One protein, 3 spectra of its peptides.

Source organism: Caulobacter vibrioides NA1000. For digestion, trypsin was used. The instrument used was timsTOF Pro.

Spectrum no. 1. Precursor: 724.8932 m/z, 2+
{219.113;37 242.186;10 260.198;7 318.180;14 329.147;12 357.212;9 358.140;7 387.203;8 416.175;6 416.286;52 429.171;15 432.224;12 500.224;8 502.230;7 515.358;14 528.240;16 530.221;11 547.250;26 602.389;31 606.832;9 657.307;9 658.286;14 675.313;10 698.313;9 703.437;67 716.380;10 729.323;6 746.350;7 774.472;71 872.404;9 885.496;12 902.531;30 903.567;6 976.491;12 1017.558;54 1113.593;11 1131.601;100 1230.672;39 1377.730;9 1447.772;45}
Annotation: 260.198 [y2 +LK] | 416.286 [y4 +GV] | 515.358 [y5 +V] | 602.389 [y6 +S] | 703.437 [y7 +T] | 774.472 [y8 +A] | 902.531 [y9 +Q] | 1017.558 [y10 +D] | 1131.601 [y11 +N] | 1230.672 [y12 +V] | 1377.730 [y13 +F] | 219.113 [b2 +AF] | 318.180 [b3 +V] | 432.224 [b4 +N] | 547.250 [b5 +D] | 675.313 [b6 +Q] | 746.350 [b7 +A] | 242.186 [y2-H2O] | 885.496 [y9-NH3] | 1113.593 [y11-H2O] | 606.832 [y12-H2O^2] | 530.221 [b5-NH3] | 657.307 [b6-H2O] | 658.286 [b6-NH3] | 729.323 [b7-NH3] | 716.380 [precursor-NH3^2] | 329.147 [internal VND] | 416.175 [internal DQAT] | 429.171 [internal NDQA]
Suggested sequence: AFVNDQATSVGVLK (99%)

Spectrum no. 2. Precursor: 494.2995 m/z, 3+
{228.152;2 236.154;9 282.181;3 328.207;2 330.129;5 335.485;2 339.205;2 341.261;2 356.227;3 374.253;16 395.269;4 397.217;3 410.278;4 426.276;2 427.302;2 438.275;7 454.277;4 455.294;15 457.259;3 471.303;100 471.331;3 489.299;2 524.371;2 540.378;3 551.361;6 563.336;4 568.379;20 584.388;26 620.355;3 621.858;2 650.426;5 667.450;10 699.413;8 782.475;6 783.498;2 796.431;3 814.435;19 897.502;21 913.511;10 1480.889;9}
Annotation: 374.253 [y3 +AKR] | 471.303 [y4 +P] | 236.154 [y4^2] | 584.388 [y5 +L] | 699.413 [y6 +D] | 814.435 [y7 +D] | 913.511 [y8 +V] | 457.259 [y8^2] | 563.336 [y10^2 +VL] | 620.355 [y11^2 +N] | 356.227 [b3 +KLN] | 455.294 [b4 +V] | 228.152 [b4^2] | 568.379 [b5 +L] | 667.450 [b6 +V] | 782.475 [b7 +D] | 897.502 [b8 +D] | 454.277 [y4-NH3] | 796.431 [y7-H2O] | 339.205 [b3-NH3] | 438.275 [b4-NH3] | 551.361 [b5-NH3] | 650.426 [b6-NH3] | 427.302 [a4] | 1480.889 [precursor] | 282.181 [internal LPA] | 330.129 [internal VDD] | 410.278 [internal LPAK]
Suggested sequence: KLNVLVDDLPAKR (99%)

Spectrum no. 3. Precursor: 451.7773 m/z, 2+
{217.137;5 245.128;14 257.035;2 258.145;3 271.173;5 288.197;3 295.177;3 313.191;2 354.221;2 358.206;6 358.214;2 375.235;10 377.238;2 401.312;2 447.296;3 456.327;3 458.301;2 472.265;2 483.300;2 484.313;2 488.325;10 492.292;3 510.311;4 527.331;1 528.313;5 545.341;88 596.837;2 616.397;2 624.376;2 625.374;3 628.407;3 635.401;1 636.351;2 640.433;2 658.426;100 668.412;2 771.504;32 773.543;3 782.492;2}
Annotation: 375.235 [y3 +SIR] | 488.325 [y4 +L] | 545.341 [y5 +G] | 658.426 [y6 +I] | 771.504 [y7 +L] | 245.128 [b2 +ML] | 358.214 [b3 +I] | 528.313 [b5 +GL] | 271.173 [y2-NH3] | 358.206 [y3-NH3] | 527.331 [y5-H2O] | 510.311 [b5-H2O] | 217.137 [a2] | 258.145 [internal GLS]
Suggested sequence: MLIGLSIR (99%)

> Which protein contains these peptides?
DNA repair protein RecN (CCNA_02062, A0A0H3C835).

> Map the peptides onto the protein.
MLIGLSIR (1-8), AFVNDQATSVGVLK (108-121), KLNVLVDDLPAKR (324-336).

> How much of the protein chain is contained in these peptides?
The peptides include 35 of the 568 residues of the protein (6%).